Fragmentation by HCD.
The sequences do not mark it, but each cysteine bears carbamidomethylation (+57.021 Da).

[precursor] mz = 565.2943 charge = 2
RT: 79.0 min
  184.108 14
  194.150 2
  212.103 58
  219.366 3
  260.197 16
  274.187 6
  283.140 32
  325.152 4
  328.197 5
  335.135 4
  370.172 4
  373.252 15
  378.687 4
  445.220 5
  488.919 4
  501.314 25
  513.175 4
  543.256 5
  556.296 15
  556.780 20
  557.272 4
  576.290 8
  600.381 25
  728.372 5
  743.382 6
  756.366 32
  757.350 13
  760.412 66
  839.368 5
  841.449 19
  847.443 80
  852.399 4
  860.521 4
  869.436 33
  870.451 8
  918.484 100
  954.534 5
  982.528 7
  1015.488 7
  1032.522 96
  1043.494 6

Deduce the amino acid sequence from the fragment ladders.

The precursor has m/z 565.2943 and charge 2+, which gives a neutral mass of 1128.574 Da.

y series read C-terminus first; origin at water plus a proton (19.018):
y2 274.187: +255.169 = a gap that could be R + V
y3 373.252: +99.065 = V
y4 501.314: +128.062 = Q
y5 600.381: +99.067 = V
y6 760.412: +160.031 = C(+57.02)
y7 847.443: +87.031 = S
y8 918.484: +71.041 = A
y9 1032.522: +114.038 = N
Step from the final y ion to the whole peptide (MH+): 97.06 = P

b series (read from the N-terminus; start 1.007, a proton):
b2 212.103: +211.096 = a gap that could be N + P
b3 283.140: +71.037 = A
b4 370.172: +87.032 = S

Reading, N- to C-terminus: PNASCVQV<255.169> (unresolved stretches are given as masses).

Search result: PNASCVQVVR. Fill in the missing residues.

Gap 255.169 -> VR (255.170)
Peptide mass: 1128.571 Da (calculated).

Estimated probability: 99%
Fragment matches: 184.108 -> a2 | 212.103 -> b2 | 274.187 -> y2 | 283.140 -> b3 | 370.172 -> b4 | 373.252 -> y3 | 501.314 -> y4 | 513.175 -> b5-NH3 | 556.780 -> parent-NH3²⁺ | 600.381 -> y5 | 743.382 -> y6-NH3 | 760.412 -> y6 | 839.368 -> b8-NH3 | 847.443 -> y7 | 918.484 -> y8 | 1015.488 -> y9-NH3 | 1032.522 -> y9